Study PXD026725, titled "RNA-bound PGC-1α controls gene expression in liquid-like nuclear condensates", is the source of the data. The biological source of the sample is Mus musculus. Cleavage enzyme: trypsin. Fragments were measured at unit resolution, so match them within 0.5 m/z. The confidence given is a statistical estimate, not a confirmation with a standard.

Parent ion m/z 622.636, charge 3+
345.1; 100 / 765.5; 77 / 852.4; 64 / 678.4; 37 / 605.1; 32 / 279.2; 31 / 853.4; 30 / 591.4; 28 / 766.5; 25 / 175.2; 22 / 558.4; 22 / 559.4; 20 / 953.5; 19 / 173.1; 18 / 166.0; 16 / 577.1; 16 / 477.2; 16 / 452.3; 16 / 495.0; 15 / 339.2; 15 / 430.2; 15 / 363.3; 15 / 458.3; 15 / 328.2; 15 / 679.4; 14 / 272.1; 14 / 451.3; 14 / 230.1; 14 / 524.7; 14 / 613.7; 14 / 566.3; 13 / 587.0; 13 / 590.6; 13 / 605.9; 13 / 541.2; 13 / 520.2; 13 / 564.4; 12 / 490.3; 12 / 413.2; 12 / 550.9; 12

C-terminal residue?
Arginine (R)

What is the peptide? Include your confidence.
1. EAALKASQNTSSSNNSTR, probability 99%

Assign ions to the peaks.
* 765.5 = y7
* 852.4 = y8
* 678.4 = y6
* 853.4 = y8+i
* 591.4 = y5
* 766.5 = y7+i
* 175.2 = y1
* 953.5 = y9
* 173.1 = a2
* 477.2 = y4 or y9^2
* 363.3 = y3
* 679.4 = y6+i
* 272.1 = b3
* 566.3 = b6-H2O

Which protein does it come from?
Zinc finger RNA-binding protein (Zfr, O88532), residues 359 to 376.

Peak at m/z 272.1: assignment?
The ion observed at m/z 272.1 is b3. It represents the first 3 residues (EAA), charge 1+.